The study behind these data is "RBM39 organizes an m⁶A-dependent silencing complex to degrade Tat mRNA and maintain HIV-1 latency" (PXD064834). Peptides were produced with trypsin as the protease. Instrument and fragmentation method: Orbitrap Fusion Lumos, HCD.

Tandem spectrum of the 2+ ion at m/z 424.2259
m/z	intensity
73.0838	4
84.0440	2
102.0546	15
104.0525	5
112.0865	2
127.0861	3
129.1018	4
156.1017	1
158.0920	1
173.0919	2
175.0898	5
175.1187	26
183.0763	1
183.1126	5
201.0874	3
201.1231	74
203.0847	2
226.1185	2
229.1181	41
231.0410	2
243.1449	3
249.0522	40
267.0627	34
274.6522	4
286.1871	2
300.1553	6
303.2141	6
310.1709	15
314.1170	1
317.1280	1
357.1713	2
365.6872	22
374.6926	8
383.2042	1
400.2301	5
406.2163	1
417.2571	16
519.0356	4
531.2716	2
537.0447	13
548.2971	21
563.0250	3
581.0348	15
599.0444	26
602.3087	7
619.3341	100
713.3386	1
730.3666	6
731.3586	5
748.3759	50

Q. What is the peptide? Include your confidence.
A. VEAMNKR
P(correct): 99%
Could also be: none

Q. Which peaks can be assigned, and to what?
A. imm. E-H2O = 84.0440; imm. E = 102.0546; imm. M = 104.0525; imm. R-NH3 = 112.0865; y1-NH3 = 158.0920; internal EA-CO = 173.0919; internal AM-CO = 175.0898; y1 = 175.1187; internal EA-H2O = 183.0763; internal EA = 201.0874; a2 = 201.1231; internal AM = 203.0847; b2 = 229.1181; internal NK = 243.1449; y4++ = 274.6522; y2-NH3 = 286.1871; b3 = 300.1553; y2 = 303.2141; y5++ = 310.1709; internal AMN = 317.1280; y6-H2O++ = 365.6872; y6++ = 374.6926; y3-NH3 = 400.2301; y3 = 417.2571; y4-NH3 = 531.2716; y4 = 548.2971; y5-NH3 = 602.3087; y5 = 619.3341; y6-H2O = 730.3666; y6 = 748.3759

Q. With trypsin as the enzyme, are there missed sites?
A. The enzyme failed to cut after K6, giving a count of 1.

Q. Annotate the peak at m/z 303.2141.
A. Assignment for m/z 303.2141: y2, i.e. the last 2 residues (KR), charge 1+.